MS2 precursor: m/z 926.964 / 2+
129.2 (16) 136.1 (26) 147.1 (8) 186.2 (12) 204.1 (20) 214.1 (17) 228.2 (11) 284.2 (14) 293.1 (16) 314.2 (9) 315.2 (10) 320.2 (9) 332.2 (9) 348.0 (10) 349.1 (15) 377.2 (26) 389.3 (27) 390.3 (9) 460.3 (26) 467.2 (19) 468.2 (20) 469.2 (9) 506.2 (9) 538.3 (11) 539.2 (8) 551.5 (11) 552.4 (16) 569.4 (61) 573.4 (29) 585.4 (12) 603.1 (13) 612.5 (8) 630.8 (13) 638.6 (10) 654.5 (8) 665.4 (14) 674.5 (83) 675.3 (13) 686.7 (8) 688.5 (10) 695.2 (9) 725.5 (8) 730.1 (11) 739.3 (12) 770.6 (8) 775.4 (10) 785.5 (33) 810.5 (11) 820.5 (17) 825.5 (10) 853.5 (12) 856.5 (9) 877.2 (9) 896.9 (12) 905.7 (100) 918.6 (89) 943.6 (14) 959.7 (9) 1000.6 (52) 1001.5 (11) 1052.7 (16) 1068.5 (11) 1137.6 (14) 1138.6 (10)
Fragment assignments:
- y1 +K, 147.1
- y2 +G, 204.1
- y3 +Q, 332.2
- y4 +G, 389.3
- y5 +A, 460.3
- y6 +I, 573.4
- y8 +PD, 785.5
- y9 +A, 856.5
- y10 +S, 943.6
- y11 +G, 1000.6
- y12 +H, 1137.6
- y12(2+), 569.4
- y14(2+) +PI, 674.5
- y16(2+) +YE, 820.5
- y17(2+) +L, 877.2
- b2 +[+43.0058]-GL, 214.1
- b3 +Y, 377.2
- b4 +E, 506.2
- b7 +PIH, 853.5
- b10 +GSA, 1068.5
- y1-H2O, 129.2
- y3-H2O, 314.2
- y3-NH3, 315.2
- a7, 825.5
- a2 or y2-H2O, 186.2
- y7 or a6, 688.5
- imm Y, 136.1
- y4+i, 390.3
- y11+i, 1001.5
- y12+i, 1138.6
Best candidate: [+43.0058]-GLYEPIHGSAPDIAGQGK - 0.85
Modifications: carbamylation on the N-terminus
Molecular formula: C81H125N23O27
Intensity explained: 52%
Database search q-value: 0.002
Protein: 3-isopropylmalate dehydrogenase (leuB, A0ABU5LU87)
Neutral mass: 1851.913 Da
Stretches of unproven order: P5-I6, P11-D12

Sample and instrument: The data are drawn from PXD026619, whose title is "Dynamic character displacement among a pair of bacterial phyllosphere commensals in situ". The study covers Rhizobium sp. Leaf68 and Sphingomonas sp. Leaf257. Two leaf commensal bacteria, Sphingomonas Leaf257 and Rhizobium Leaf68, were recovered from Arabidopsis phyllosphere after mono- or co-colonization and their proteomes compared. Growth on agar served as a reference to in planta conditions. The aim was to test whether co-occurrence shifts proteome allocation. Protease: trypsin. Fragmentation: HCD; instrument: Orbitrap Fusion. MS2 resolution: low (0.5 m/z tolerance).